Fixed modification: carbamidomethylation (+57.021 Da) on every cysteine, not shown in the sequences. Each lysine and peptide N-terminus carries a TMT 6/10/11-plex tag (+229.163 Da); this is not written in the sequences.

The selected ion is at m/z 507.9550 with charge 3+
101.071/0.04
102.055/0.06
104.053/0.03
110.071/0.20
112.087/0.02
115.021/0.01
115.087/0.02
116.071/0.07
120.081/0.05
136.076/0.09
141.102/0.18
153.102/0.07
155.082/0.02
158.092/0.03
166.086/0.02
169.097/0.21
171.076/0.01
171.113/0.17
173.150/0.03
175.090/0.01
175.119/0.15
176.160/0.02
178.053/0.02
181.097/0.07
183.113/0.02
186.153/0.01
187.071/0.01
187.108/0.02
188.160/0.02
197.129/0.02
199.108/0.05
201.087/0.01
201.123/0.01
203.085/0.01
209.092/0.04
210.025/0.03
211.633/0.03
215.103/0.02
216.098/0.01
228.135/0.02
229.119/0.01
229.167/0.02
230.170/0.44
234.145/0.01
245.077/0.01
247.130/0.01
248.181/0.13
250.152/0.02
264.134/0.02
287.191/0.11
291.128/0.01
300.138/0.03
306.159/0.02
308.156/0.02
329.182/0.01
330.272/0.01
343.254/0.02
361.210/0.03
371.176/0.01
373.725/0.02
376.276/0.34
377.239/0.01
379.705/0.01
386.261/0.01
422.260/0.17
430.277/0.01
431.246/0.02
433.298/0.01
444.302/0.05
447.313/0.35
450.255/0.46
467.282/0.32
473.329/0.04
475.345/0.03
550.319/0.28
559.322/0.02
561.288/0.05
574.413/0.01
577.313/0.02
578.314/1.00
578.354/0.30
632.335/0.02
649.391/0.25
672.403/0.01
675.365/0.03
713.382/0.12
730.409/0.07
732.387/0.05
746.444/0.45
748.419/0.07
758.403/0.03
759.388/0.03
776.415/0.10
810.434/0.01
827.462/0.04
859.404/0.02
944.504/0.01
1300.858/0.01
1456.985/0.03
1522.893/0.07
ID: GYQPTPAMAK
Est. probability: 99%
Alternatives: -
Modifications: only the fixed ones
Formula: C63[13C]8H114N14[15N]2O18S
Bond coverage: 9 of 9
Protein match: Epidermal growth factor receptor kinase substrate 8-like protein 2 (EPS8L2, Q9H6S3)
Position in protein: 486-495
Species: Homo sapiens
Residues whose order the peaks leave open: none
Matched peaks: imm(Q) at 101.071, imm(M) at 104.053, imm(Y) at 136.076, internal PA-CO at 141.102, internal PA at 169.097, internal PT-CO at 171.113, internal AM-CO at 175.090, internal PT-H2O at 181.097, internal PT at 199.108, internal AM at 203.085, intact tag at 230.170, b1 at 287.191, internal PAM at 300.138, internal PAMA at 371.176, y5++ at 373.725, y1 at 376.276, a2 at 422.260, y2 at 447.313, b2 at 450.255, a3 at 550.319, b3-NH3 at 561.288, b3 at 578.314, y3 at 578.354, y4 at 649.391, b4 at 675.365, y5 at 746.444, a5 at 748.419, b5-H2O at 758.403, b5-NH3 at 759.388, b5 at 776.415, b7 at 944.504

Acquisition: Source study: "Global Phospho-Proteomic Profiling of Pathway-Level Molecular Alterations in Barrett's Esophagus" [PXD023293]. Material from Homo sapiens was analysed. Recorded for this sample: material: esophageal biopsy; multiplexed: Barrett's esophagus, paired adjacent normal and non-Barrett's control biopsies. The protein sample was treated with trypsin for digestion. The instrument in this experiment was Q Exactive HF-X. Multiply charged fragments may be listed at their singly charged m/z, since the data were charge-deconvoluted.